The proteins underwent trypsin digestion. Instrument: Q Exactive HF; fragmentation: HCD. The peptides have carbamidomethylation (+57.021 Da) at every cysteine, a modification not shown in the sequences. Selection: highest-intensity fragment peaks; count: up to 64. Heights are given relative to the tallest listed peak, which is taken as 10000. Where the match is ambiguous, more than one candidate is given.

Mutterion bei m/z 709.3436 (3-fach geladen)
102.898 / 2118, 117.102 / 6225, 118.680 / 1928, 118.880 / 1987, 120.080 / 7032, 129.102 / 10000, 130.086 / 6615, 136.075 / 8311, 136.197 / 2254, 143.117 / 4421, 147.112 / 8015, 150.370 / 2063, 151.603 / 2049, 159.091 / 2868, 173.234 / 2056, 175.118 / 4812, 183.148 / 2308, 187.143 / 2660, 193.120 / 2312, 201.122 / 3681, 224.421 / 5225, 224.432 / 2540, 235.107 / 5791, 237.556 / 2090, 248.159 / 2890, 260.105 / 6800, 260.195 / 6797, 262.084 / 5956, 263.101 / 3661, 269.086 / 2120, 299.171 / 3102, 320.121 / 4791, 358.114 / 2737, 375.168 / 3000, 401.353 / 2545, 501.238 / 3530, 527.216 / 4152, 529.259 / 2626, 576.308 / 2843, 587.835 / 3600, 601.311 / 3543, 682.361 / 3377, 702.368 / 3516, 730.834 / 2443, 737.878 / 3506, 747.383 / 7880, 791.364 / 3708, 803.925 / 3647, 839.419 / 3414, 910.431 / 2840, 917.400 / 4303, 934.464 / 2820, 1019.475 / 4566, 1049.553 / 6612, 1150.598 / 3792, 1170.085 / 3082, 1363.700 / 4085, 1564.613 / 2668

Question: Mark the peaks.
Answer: y1 +K at 147.112 | y2 +L at 260.195 | y5 +PDE at 601.311 | y6 +T at 702.368 | y7 +H at 839.419 | y9 +PL at 1049.553 | y10 +T at 1150.598 | y13 +GGV at 1363.700 | y13^2+ at 682.361 | b2 +VC at 260.105 | y1-H2O at 129.102 | y1-NH3 at 130.086 | y14-H2O^2+ at 737.878 | NM[Oxidation]I internal at 375.168

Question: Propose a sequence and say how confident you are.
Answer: VCNM[Oxidation]IEGGVTPLHTPDELK
Probability: 99%

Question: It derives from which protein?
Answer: Carboxyvinyl-carboxyphosphonate phosphorylmutase, chloroplastic (At1g77060, O49290, Arabidopsis thaliana), residues 246 to 264.

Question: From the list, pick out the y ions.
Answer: y1, y2, y5, y6, y7, y9, y10 and y13.